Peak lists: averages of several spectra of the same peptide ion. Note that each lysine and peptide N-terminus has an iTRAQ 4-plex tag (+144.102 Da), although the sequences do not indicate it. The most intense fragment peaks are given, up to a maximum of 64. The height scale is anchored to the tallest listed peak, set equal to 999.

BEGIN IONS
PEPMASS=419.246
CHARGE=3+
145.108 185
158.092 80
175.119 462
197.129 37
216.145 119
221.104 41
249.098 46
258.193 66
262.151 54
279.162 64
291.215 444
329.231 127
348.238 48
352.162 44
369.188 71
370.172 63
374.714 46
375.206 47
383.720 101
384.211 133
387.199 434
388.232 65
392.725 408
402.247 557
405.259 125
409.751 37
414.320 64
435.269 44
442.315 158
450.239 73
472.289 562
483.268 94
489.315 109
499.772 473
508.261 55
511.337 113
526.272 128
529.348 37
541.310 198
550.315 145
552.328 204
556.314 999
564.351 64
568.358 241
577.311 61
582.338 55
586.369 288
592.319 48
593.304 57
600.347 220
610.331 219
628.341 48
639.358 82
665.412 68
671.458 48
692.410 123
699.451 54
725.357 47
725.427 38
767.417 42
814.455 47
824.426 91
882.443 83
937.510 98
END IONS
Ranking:
* IVDQIRPDR (prob. 99%)
Modified residues: only the fixed ones; Elemental formula: C51[13C]3H94N17[15N]O16; Cleavages seen: 6 of 8; Order taken from the database: I5-R6, P7-D8
What each peak is: {"b3": 472.289, "y8²⁺": 499.772, "y1": 175.119, "y3": 387.199, "y6²⁺": 392.725, "b4": 600.347, "b8²⁺": 541.310, "tag ion": 145.108, "y6-NH3²⁺": 384.211, "y4-NH3": 526.272, "y6-H2O²⁺": 383.720, "y7-NH3": 882.443, "y5-NH3": 639.358, "y1-NH3": 158.092, "y7²⁺": 450.239, "y3-H2O": 369.188, "b1": 258.193, "y3-NH3": 370.172, "b4-H2O": 582.338, "y6³⁺": 262.151, "b6²⁺": 435.269, "y6-NH3": 767.417}

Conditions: Material from Plasmodium falciparum was analysed. Ions fragmented via HCD.